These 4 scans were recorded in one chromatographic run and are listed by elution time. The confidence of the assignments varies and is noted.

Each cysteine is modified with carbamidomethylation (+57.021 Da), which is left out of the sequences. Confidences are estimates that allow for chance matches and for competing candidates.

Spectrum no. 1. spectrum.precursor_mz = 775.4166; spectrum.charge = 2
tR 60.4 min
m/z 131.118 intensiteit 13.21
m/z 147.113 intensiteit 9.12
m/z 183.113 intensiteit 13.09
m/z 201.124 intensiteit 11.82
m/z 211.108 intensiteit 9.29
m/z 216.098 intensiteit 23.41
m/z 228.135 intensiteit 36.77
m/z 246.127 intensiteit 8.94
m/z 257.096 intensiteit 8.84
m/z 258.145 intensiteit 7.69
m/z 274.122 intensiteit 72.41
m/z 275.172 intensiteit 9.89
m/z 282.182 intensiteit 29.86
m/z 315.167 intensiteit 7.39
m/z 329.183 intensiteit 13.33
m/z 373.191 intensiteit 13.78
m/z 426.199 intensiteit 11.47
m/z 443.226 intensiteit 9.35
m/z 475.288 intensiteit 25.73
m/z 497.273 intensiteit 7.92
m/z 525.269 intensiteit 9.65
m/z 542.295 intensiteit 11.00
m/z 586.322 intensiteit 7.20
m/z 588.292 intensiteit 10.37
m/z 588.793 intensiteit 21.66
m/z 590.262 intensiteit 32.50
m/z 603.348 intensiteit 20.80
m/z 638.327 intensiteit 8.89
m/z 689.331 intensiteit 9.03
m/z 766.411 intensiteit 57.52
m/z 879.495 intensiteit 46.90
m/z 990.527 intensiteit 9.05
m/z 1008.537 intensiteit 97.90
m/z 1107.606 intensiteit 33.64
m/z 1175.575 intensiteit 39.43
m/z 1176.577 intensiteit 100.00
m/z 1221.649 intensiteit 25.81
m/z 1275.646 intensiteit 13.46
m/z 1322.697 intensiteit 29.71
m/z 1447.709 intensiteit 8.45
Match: LNTNVELYQSLQK
Assignment confidence: very strong, 99%
Formula: C68H112N18O23 | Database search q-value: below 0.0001 | From protein: Mitochondrial intermediate peptidase (Mipep, G3H8R2) | Location: 157-169 | Precursor neutral mass: 1548.819 Da | Residues the ladder does not order: L1-N2, S10-L11
Ions assigned:
m/z 131.118 intensiteit 13.21 "unknown"
m/z 147.113 intensiteit 9.12 "y1"
m/z 183.113 intensiteit 13.09 "internal SL-H2O"
m/z 201.124 intensiteit 11.82 "internal SL"
m/z 211.108 intensiteit 9.29 "b2-NH3"
m/z 216.098 intensiteit 23.41 "internal NT"
m/z 228.135 intensiteit 36.77 "b2"
m/z 246.127 intensiteit 8.94 "unknown"
m/z 257.096 intensiteit 8.84 "unknown"
m/z 258.145 intensiteit 7.69 "y2-NH3"
m/z 274.122 intensiteit 72.41 "unknown"
m/z 275.172 intensiteit 9.89 "y2"
m/z 282.182 intensiteit 29.86 "unknown"
m/z 315.167 intensiteit 7.39 "internal TNV"
m/z 329.183 intensiteit 13.33 "b3"
m/z 373.191 intensiteit 13.78 "unknown"
m/z 426.199 intensiteit 11.47 "b4-NH3"
m/z 443.226 intensiteit 9.35 "b4"
m/z 475.288 intensiteit 25.73 "y4"
m/z 497.273 intensiteit 7.92 "unknown"
m/z 525.269 intensiteit 9.65 "b5-NH3"
m/z 542.295 intensiteit 11.00 "b5"
m/z 586.322 intensiteit 7.20 "y5-NH3"
m/z 588.292 intensiteit 10.37 "unknown"
m/z 588.793 intensiteit 21.66 "unknown"
m/z 590.262 intensiteit 32.50 "unknown"
m/z 603.348 intensiteit 20.80 "y5"
m/z 638.327 intensiteit 8.89 "unknown"
m/z 689.331 intensiteit 9.03 "unknown"
m/z 766.411 intensiteit 57.52 "y6"
m/z 879.495 intensiteit 46.90 "y7"
m/z 990.527 intensiteit 9.05 "y8-H2O"
m/z 1008.537 intensiteit 97.90 "y8"
m/z 1107.606 intensiteit 33.64 "y9"
m/z 1175.575 intensiteit 39.43 "unknown"
m/z 1176.577 intensiteit 100.00 "unknown"
m/z 1221.649 intensiteit 25.81 "y10"
m/z 1275.646 intensiteit 13.46 "unknown"
m/z 1322.697 intensiteit 29.71 "y11"
m/z 1447.709 intensiteit 8.45 "unknown"

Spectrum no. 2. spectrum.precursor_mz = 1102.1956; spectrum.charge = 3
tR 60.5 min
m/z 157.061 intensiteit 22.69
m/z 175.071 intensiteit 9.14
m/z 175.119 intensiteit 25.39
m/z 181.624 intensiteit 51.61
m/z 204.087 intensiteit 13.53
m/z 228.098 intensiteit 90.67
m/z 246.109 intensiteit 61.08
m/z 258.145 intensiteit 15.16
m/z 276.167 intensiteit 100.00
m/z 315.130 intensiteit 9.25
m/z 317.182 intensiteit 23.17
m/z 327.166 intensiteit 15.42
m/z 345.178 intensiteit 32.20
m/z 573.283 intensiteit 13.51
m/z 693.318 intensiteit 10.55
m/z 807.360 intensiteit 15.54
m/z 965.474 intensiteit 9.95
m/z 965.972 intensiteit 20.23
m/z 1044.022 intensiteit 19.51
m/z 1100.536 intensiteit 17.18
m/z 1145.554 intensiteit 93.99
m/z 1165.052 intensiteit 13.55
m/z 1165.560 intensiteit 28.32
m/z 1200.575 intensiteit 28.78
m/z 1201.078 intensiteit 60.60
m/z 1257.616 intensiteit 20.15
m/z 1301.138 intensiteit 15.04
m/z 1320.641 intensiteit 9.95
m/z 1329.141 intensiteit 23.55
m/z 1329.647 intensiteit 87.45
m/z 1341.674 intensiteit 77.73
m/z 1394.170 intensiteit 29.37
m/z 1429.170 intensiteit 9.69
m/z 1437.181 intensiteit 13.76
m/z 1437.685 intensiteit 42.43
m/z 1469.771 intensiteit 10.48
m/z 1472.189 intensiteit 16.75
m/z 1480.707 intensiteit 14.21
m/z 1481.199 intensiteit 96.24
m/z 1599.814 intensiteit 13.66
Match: SSAVSSEGSLAENGVMAEEKPVPQLNGSTGDTR
Assignment confidence: very strong, 99%
Formula: C134H222N40O55S | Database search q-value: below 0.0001 | Precursor neutral mass: 3303.565 Da | Residues the ladder does not order: S6-E7, G8-L10, N13-V15, M16-E19, P21-V22, P23-L25, G27-T29, G30-D31
Ions assigned:
m/z 157.061 intensiteit 22.69 "b2-H2O"
m/z 175.071 intensiteit 9.14 "b2"
m/z 175.119 intensiteit 25.39 "y1"
m/z 181.624 intensiteit 51.61 "unknown"
m/z 204.087 intensiteit 13.53 "unknown"
m/z 228.098 intensiteit 90.67 "b3-H2O"
m/z 246.109 intensiteit 61.08 "b3"
m/z 258.145 intensiteit 15.16 "internal EK"
m/z 276.167 intensiteit 100.00 "y2"
m/z 315.130 intensiteit 9.25 "internal AEN"
m/z 317.182 intensiteit 23.17 "a4"
m/z 327.166 intensiteit 15.42 "b4-H2O"
m/z 345.178 intensiteit 32.20 "b4"
m/z 573.283 intensiteit 13.51 "y11^2"
m/z 693.318 intensiteit 10.55 "y7"
m/z 807.360 intensiteit 15.54 "y8"
m/z 965.474 intensiteit 9.95 "y18^2"
m/z 965.972 intensiteit 20.23 "y18^2+i"
m/z 1044.022 intensiteit 19.51 "unknown"
m/z 1100.536 intensiteit 17.18 "y21^2"
m/z 1145.554 intensiteit 93.99 "y11"
m/z 1165.052 intensiteit 13.55 "y22^2"
m/z 1165.560 intensiteit 28.32 "y22^2+i"
m/z 1200.575 intensiteit 28.78 "y23^2"
m/z 1201.078 intensiteit 60.60 "y23^2+i"
m/z 1257.616 intensiteit 20.15 "unknown"
m/z 1301.138 intensiteit 15.04 "unknown"
m/z 1320.641 intensiteit 9.95 "y26-NH3^2"
m/z 1329.141 intensiteit 23.55 "y26^2"
m/z 1329.647 intensiteit 87.45 "unknown"
m/z 1341.674 intensiteit 77.73 "y13"
m/z 1394.170 intensiteit 29.37 "unknown"
m/z 1429.170 intensiteit 9.69 "b29^2"
m/z 1437.181 intensiteit 13.76 "y28^2"
m/z 1437.685 intensiteit 42.43 "y28^2+i"
m/z 1469.771 intensiteit 10.48 "y14"
m/z 1472.189 intensiteit 16.75 "y29-NH3^2"
m/z 1480.707 intensiteit 14.21 "y29^2"
m/z 1481.199 intensiteit 96.24 "unknown"
m/z 1599.814 intensiteit 13.66 "unknown"

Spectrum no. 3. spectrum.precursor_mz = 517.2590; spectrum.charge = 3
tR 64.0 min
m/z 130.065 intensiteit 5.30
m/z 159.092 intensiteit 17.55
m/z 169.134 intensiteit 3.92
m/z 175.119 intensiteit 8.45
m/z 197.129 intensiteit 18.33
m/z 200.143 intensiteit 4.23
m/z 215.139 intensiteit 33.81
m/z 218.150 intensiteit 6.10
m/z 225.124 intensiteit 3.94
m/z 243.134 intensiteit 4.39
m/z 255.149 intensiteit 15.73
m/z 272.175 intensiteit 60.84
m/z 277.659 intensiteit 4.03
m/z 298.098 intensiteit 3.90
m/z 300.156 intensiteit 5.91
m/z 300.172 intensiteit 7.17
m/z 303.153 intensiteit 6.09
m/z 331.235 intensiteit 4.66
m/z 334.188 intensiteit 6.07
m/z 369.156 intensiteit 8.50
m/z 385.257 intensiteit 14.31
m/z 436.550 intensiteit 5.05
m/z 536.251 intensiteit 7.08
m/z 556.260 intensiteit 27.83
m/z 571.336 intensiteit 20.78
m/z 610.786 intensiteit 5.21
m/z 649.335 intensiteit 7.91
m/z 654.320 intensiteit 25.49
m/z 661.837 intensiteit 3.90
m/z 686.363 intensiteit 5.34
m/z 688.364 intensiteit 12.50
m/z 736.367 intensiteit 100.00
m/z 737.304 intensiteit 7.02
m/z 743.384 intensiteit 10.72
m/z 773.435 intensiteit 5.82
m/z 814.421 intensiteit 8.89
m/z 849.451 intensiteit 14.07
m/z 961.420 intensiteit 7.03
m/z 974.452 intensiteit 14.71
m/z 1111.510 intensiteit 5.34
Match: ELPVHCAGDWLPR
Assignment confidence: very strong, 99%
Formula: C69H104N20O19S | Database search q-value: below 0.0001 | Precursor neutral mass: 1548.755 Da | Residues the ladder does not order: E1-L2, P3-V4
Ions assigned:
m/z 130.065 intensiteit 5.30 "unknown"
m/z 159.092 intensiteit 17.55 "immonium W"
m/z 169.134 intensiteit 3.92 "internal PV-CO"
m/z 175.119 intensiteit 8.45 "y1"
m/z 197.129 intensiteit 18.33 "internal PV"
m/z 200.143 intensiteit 4.23 "unknown"
m/z 215.139 intensiteit 33.81 "a2"
m/z 218.150 intensiteit 6.10 "unknown"
m/z 225.124 intensiteit 3.94 "b2-H2O"
m/z 243.134 intensiteit 4.39 "b2"
m/z 255.149 intensiteit 15.73 "y2-NH3"
m/z 272.175 intensiteit 60.84 "y2"
m/z 277.659 intensiteit 4.03 "y4-NH3^2"
m/z 298.098 intensiteit 3.90 "internal HC"
m/z 300.156 intensiteit 5.91 "unknown"
m/z 300.172 intensiteit 7.17 "internal WL"
m/z 303.153 intensiteit 6.09 "unknown"
m/z 331.235 intensiteit 4.66 "unknown"
m/z 334.188 intensiteit 6.07 "internal PVH"
m/z 369.156 intensiteit 8.50 "unknown"
m/z 385.257 intensiteit 14.31 "y3"
m/z 436.550 intensiteit 5.05 "y11^3"
m/z 536.251 intensiteit 7.08 "unknown"
m/z 556.260 intensiteit 27.83 "y9^2"
m/z 571.336 intensiteit 20.78 "y4"
m/z 610.786 intensiteit 5.21 "unknown"
m/z 649.335 intensiteit 7.91 "unknown"
m/z 654.320 intensiteit 25.49 "y11^2"
m/z 661.837 intensiteit 3.90 "unknown"
m/z 686.363 intensiteit 5.34 "y5"
m/z 688.364 intensiteit 12.50 "unknown"
m/z 736.367 intensiteit 100.00 "unknown"
m/z 737.304 intensiteit 7.02 "unknown"
m/z 743.384 intensiteit 10.72 "y6"
m/z 773.435 intensiteit 5.82 "unknown"
m/z 814.421 intensiteit 8.89 "y7"
m/z 849.451 intensiteit 14.07 "unknown"
m/z 961.420 intensiteit 7.03 "b9-H2O"
m/z 974.452 intensiteit 14.71 "y8"
m/z 1111.510 intensiteit 5.34 "y9"

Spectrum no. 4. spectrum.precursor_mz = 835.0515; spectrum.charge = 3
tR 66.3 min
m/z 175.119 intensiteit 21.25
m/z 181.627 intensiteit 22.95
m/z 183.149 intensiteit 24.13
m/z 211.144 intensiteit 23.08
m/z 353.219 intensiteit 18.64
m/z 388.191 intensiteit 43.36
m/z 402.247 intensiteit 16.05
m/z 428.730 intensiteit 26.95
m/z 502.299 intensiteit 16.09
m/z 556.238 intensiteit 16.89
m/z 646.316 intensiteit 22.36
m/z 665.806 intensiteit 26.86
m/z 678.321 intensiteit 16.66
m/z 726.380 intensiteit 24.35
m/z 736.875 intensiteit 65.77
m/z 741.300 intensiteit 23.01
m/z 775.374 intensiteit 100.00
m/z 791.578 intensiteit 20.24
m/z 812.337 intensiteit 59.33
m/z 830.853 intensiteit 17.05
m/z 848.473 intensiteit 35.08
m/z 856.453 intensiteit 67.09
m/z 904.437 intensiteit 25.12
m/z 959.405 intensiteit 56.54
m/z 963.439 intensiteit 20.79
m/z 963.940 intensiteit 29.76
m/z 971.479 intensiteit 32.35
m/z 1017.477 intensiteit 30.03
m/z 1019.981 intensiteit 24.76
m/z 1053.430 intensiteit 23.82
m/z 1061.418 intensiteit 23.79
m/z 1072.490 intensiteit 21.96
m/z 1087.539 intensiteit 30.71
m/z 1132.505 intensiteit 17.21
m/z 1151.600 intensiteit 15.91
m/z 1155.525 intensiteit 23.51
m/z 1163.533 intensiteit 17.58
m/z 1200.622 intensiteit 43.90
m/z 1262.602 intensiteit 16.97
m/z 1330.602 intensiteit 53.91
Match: ESTFLDEGTDEQAMTPLQHTPR
Assignment confidence: weak, 60%
Precursor neutral mass: 2502.133 Da
Ions assigned:
m/z 175.119 intensiteit 21.25 "y1"
m/z 181.627 intensiteit 22.95 "unknown"
m/z 183.149 intensiteit 24.13 "unknown"
m/z 211.144 intensiteit 23.08 "unknown"
m/z 353.219 intensiteit 18.64 "unknown"
m/z 388.191 intensiteit 43.36 "unknown"
m/z 402.247 intensiteit 16.05 "unknown"
m/z 428.730 intensiteit 26.95 "unknown"
m/z 502.299 intensiteit 16.09 "unknown"
m/z 556.238 intensiteit 16.89 "unknown"
m/z 646.316 intensiteit 22.36 "unknown"
m/z 665.806 intensiteit 26.86 "unknown"
m/z 678.321 intensiteit 16.66 "unknown"
m/z 726.380 intensiteit 24.35 "unknown"
m/z 736.875 intensiteit 65.77 "unknown"
m/z 741.300 intensiteit 23.01 "unknown"
m/z 775.374 intensiteit 100.00 "unknown"
m/z 791.578 intensiteit 20.24 "unknown"
m/z 812.337 intensiteit 59.33 "unknown"
m/z 830.853 intensiteit 17.05 "unknown"
m/z 848.473 intensiteit 35.08 "y7"
m/z 856.453 intensiteit 67.09 "unknown"
m/z 904.437 intensiteit 25.12 "unknown"
m/z 959.405 intensiteit 56.54 "unknown"
m/z 963.439 intensiteit 20.79 "y17^2"
m/z 963.940 intensiteit 29.76 "y17^2+i"
m/z 971.479 intensiteit 32.35 "unknown"
m/z 1017.477 intensiteit 30.03 "unknown"
m/z 1019.981 intensiteit 24.76 "y18^2"
m/z 1053.430 intensiteit 23.82 "unknown"
m/z 1061.418 intensiteit 23.79 "unknown"
m/z 1072.490 intensiteit 21.96 "unknown"
m/z 1087.539 intensiteit 30.71 "unknown"
m/z 1132.505 intensiteit 17.21 "unknown"
m/z 1151.600 intensiteit 15.91 "y10"
m/z 1155.525 intensiteit 23.51 "unknown"
m/z 1163.533 intensiteit 17.58 "unknown"
m/z 1200.622 intensiteit 43.90 "unknown"
m/z 1262.602 intensiteit 16.97 "unknown"
m/z 1330.602 intensiteit 53.91 "unknown"
Another precursor seems to contribute: VVPLVQMGETDANVAK/2 at m/z 835.94, with 502.30 = y5 | 904.44 = y9 | 1163.53 = y11 | 1262.60 = y12

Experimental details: Taxon: Cricetulus griseus. The sample: strain: CHO-K1GS (non-antibody producing); material: cell pellet; medium: CD FortiCHO with 4 mM L-glutamine; treatment: cycloheximide before harvest; dose: 100 µg/ml for 5 min; time: 96 h (exponential phase). The proteins underwent trypsin digestion. Recorded with HCD fragmentation (instrument: Orbitrap Eclipse).